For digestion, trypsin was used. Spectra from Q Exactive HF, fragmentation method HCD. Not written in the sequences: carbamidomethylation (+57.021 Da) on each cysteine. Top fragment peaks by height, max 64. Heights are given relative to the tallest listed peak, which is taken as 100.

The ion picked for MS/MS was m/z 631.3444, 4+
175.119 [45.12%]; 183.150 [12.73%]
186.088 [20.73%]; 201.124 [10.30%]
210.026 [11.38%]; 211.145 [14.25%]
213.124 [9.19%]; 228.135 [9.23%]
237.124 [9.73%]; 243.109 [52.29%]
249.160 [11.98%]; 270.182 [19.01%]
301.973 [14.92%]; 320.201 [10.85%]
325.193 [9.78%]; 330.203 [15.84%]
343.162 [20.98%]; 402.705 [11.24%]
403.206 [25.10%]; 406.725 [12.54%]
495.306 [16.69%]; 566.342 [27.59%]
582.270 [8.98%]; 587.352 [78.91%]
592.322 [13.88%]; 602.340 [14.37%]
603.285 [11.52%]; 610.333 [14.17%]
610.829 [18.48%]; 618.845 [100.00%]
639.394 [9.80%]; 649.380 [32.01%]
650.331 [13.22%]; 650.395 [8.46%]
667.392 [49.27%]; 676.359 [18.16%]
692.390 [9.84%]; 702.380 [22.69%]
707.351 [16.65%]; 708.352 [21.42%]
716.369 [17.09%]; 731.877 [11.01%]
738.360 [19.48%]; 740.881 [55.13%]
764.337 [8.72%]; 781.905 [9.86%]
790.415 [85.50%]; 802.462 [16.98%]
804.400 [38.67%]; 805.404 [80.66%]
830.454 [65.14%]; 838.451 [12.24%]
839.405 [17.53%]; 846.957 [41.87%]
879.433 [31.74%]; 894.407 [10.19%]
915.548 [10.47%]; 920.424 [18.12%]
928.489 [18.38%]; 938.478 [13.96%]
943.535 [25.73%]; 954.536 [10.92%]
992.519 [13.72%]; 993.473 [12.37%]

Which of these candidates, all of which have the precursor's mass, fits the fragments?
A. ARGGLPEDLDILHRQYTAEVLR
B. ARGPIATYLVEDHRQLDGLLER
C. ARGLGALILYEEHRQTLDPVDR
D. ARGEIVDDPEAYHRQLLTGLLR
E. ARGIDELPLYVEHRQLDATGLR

Answer: B
The b and y ions that match come to 2 for A, 14 for B, 3 for C, 2 for D and 1 for E.

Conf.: very high
Matched peaks:
| m/z | ion |
|---|---|
| 175.12 | y1 |
| 183.15 | PI-CO internal |
| 211.15 | PI internal |
| 325.19 | b7-H2O++ |
| 406.73 | b8-H2O++ |
| 495.31 | b5 |
| 566.34 | b6 |
| 587.35 | y5 |
| 610.33 | y10-NH3++ |
| 618.85 | y10++ |
| 639.39 | a7 |
| 649.38 | b7-H2O |
| 667.39 | b7 |
| 676.36 | y11++ |
| 702.38 | y6 |
| 731.88 | y12-H2O++ |
| 740.88 | y12++ |
| 781.91 | b14-NH3++ |
| 790.42 | b14++ |
| 802.46 | a8 |
| 830.45 | b8 |
| 838.45 | y14-NH3++ |
| 846.96 | y14++ |
| 915.55 | a9 |
| 928.49 | y15++ |
| 943.54 | b9 |